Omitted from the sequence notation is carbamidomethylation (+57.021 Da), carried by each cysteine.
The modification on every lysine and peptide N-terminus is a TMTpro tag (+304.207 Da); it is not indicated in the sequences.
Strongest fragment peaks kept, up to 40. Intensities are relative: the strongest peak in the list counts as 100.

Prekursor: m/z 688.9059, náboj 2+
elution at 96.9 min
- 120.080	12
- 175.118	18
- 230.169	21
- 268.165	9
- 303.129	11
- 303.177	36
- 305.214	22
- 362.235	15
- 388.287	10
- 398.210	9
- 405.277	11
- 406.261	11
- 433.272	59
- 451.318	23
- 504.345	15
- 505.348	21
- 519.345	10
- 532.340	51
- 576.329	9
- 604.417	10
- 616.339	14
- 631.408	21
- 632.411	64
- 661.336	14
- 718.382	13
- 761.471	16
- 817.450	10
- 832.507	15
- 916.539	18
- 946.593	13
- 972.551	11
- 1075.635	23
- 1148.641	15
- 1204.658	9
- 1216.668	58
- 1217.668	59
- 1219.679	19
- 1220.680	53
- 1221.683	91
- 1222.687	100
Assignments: y1 +R 175.118 | y2 +Q 303.177 | y5 +ALE 616.339 | b1 +T 406.261 | b2 +L 519.345 | b4 +LE 761.471 | b5 +A 832.507 | whole tag 305.214
Sequence: TLLEALEQR, probability 0.90
Mods: only the fixed ones
Monoisotopic mass: 1375.7996 Da
Mass error: -1.7 ppm
Matched intensity: 14%
Bonds covered: 6 of 8
Precursor neutral mass: 1375.797 Da
Order not fixed by the main ion series: L3-E4, L6-E7

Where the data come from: The sample derives from Homo sapiens. Peptides were generated by digestion with trypsin. Note that the data were acquired on Orbitrap Fusion Lumos with HCD fragmentation.